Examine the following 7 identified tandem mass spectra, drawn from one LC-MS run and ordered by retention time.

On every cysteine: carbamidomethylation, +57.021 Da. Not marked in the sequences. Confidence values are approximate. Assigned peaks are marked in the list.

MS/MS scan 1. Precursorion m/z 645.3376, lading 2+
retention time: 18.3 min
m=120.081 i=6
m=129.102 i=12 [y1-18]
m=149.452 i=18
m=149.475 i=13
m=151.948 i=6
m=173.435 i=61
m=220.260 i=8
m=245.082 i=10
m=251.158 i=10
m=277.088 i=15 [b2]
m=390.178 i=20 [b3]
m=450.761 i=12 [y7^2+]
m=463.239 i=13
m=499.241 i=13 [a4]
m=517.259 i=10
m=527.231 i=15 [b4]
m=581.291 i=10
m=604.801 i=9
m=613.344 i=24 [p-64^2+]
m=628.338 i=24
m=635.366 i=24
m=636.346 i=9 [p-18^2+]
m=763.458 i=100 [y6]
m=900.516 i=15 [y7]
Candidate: M[Oxidation]ELHPYTVRK
Reliability: probable
Modifications: oxidation on M1
Error: +0.7 ppm
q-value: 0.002

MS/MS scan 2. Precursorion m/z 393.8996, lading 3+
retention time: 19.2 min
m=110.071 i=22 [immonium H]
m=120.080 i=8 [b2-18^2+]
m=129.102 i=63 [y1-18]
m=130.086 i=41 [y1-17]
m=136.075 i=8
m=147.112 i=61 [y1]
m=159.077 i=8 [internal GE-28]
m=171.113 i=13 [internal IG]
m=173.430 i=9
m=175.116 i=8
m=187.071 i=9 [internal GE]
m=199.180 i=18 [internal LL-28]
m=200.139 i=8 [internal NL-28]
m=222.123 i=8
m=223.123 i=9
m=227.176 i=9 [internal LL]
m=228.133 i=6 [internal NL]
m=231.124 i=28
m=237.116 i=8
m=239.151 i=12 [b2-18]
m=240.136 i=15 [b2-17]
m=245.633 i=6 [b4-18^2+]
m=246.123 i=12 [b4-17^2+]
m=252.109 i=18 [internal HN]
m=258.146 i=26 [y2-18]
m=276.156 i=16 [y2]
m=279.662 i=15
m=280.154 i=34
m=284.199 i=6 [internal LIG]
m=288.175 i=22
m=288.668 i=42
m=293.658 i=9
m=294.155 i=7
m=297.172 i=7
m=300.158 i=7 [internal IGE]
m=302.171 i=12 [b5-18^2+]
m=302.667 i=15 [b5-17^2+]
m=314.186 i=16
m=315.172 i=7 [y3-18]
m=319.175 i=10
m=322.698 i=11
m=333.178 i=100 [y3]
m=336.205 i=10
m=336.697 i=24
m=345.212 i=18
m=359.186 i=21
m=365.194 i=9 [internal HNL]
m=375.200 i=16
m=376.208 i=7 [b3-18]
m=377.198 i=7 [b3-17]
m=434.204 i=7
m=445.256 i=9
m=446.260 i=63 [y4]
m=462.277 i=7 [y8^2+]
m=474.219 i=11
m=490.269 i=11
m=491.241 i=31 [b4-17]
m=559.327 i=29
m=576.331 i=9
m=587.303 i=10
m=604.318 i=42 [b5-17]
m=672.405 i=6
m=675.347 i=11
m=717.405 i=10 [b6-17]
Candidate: QKHNLLIGEK
Reliability: confident
Modifications: none
Error: -0.2 ppm
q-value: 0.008

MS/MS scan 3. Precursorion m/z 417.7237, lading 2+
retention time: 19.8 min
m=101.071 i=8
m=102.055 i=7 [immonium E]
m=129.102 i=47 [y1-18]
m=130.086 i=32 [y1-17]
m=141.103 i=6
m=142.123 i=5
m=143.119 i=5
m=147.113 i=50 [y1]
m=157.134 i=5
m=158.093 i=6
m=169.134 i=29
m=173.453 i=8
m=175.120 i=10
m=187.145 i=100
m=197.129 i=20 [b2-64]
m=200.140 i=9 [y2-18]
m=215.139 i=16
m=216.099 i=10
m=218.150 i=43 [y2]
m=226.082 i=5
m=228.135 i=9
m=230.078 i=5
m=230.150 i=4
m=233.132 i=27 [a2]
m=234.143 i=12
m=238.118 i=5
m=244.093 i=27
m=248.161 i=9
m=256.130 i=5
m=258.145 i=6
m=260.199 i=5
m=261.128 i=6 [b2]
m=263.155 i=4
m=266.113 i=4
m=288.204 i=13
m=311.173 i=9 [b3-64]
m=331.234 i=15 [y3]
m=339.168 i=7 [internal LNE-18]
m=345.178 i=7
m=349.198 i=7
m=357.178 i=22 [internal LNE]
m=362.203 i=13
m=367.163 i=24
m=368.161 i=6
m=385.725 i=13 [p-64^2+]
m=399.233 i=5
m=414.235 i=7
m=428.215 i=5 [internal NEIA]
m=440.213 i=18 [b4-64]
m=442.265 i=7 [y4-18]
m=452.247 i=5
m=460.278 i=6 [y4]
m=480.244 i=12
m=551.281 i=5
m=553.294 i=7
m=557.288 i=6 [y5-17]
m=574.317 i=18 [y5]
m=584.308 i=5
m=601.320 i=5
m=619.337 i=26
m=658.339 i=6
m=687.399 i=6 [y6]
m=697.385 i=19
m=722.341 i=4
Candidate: M[Oxidation]LNEIAK
Reliability: confident
Modifications: oxidation on M1
Error: +1.4 ppm
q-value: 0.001

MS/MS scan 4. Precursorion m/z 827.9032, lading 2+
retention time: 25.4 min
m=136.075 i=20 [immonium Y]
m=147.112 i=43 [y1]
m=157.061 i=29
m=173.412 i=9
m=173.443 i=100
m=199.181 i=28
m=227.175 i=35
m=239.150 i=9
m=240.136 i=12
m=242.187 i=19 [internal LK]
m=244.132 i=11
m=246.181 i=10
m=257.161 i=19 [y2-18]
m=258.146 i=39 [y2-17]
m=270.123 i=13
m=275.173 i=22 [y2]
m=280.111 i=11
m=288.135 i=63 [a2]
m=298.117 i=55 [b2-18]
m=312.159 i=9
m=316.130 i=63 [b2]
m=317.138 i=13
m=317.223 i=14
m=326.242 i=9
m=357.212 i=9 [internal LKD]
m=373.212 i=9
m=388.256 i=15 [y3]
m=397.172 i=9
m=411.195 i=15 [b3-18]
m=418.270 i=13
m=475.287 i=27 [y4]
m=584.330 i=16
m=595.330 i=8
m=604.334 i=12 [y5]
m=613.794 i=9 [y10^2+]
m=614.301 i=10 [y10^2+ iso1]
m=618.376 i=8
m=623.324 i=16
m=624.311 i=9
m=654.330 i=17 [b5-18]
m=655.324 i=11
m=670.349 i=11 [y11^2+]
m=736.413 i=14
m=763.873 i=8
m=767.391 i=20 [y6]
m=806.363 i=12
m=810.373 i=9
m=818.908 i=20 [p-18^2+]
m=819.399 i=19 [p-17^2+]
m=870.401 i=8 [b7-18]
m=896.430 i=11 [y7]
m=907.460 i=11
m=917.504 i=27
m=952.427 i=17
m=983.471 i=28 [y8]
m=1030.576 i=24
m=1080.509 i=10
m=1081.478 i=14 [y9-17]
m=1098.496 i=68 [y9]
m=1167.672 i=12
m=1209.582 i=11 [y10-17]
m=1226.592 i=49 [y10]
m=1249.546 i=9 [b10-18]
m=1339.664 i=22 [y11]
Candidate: EWLKDSEYESLQK
Reliability: confident
Modifications: none
Error: +2.0 ppm
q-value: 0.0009

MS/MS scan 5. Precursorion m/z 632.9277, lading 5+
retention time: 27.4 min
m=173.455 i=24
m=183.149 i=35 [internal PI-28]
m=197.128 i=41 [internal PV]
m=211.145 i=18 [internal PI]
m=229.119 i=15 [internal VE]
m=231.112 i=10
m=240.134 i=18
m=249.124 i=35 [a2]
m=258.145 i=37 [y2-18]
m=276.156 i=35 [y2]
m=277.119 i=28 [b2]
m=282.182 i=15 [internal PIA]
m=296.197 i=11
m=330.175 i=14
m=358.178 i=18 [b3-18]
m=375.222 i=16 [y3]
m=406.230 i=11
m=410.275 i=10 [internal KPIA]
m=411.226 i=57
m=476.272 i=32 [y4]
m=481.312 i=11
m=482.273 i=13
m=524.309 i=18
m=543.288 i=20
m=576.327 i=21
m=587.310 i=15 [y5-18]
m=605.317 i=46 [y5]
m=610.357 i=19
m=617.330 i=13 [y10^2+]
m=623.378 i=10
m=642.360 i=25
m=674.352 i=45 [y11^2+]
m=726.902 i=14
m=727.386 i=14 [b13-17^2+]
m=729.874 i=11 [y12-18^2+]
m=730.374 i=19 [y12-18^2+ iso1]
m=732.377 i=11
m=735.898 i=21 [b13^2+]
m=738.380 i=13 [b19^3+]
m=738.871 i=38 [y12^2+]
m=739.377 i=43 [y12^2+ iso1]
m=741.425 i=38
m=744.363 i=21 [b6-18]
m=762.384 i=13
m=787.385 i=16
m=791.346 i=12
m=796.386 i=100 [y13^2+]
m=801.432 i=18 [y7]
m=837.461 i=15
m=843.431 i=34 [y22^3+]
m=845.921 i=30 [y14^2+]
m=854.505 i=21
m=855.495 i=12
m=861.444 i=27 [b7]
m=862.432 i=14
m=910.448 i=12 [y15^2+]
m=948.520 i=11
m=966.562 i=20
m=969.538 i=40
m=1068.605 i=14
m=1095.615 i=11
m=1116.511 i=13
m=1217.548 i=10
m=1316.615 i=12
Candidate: EFVEKEVKPIAAEVDENERFPVETVEK
Reliability: confident
Modifications: none
Error: +1.4 ppm
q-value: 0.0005

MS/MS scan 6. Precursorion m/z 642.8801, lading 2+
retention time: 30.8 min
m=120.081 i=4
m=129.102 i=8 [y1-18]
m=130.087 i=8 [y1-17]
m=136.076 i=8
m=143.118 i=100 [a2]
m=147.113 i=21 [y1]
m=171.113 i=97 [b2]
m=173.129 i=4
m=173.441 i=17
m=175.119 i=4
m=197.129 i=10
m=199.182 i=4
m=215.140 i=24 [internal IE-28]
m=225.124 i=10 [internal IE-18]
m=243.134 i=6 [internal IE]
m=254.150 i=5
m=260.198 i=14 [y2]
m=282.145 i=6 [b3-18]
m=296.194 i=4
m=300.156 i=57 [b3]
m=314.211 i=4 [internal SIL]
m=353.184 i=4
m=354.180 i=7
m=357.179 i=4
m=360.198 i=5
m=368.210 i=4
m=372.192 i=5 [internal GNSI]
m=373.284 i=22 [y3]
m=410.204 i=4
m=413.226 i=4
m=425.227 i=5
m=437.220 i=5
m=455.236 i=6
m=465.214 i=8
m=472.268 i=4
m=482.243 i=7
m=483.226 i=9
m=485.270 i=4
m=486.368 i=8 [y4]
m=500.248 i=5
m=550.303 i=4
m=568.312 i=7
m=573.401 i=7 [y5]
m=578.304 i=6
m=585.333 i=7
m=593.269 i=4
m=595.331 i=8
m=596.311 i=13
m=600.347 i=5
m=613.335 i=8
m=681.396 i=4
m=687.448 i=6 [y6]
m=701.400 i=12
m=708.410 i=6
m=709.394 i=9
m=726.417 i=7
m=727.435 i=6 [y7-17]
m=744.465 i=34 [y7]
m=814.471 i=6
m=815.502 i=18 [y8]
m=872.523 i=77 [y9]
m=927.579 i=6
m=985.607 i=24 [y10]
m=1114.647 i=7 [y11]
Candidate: GIELGAGNSILIK
Reliability: confident
Modifications: none
Error: +0.6 ppm
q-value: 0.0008

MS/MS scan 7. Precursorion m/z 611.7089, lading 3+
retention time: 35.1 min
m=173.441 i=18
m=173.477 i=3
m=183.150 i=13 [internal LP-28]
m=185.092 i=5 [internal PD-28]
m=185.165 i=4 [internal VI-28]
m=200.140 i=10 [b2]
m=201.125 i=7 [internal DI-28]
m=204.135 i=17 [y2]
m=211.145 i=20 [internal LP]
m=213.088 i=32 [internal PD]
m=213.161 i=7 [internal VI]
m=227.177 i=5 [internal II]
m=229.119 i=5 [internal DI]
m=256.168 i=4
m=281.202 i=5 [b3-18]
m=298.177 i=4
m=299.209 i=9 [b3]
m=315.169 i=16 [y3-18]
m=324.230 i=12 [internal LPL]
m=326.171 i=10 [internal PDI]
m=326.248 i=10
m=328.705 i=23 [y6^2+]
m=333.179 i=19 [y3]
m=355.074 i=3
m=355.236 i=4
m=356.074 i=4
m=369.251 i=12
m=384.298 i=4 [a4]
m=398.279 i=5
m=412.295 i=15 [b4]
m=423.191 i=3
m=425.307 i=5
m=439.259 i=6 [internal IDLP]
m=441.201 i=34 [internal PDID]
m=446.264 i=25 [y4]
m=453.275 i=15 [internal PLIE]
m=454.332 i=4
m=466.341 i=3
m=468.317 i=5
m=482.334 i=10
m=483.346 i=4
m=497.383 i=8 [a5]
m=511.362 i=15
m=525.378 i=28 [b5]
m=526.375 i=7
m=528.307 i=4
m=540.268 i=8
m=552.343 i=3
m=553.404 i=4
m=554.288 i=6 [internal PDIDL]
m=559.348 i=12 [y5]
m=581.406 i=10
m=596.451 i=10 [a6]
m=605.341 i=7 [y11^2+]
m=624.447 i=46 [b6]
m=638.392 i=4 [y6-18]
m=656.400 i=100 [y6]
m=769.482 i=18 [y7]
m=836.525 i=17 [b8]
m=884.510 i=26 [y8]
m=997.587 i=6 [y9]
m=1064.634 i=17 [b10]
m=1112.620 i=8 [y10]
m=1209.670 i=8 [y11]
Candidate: AKVIIVPDIDLPLIEGK
Reliability: confident
Modifications: none
Error: +1.4 ppm
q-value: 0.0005

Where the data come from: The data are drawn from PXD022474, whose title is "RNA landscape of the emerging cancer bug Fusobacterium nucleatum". This one is from Fusobacterium nucleatum subsp. nucleatum ATCC 23726. The study maps the RNA landscape of Fusobacterium nucleatum and tests the regulatory sRNA FoxI by proteomics. Total protein or outer membrane fractions were analysed from bacteria carrying an empty vector, a FoxI overexpression plasmid, or a plasmid expressing the mutant FoxI-3C, with a gel region of interest analysed. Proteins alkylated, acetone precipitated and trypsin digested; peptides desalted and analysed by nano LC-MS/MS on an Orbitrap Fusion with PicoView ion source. Protease used: trypsin. MS2 spectra: HCD, acquired on Orbitrap Fusion.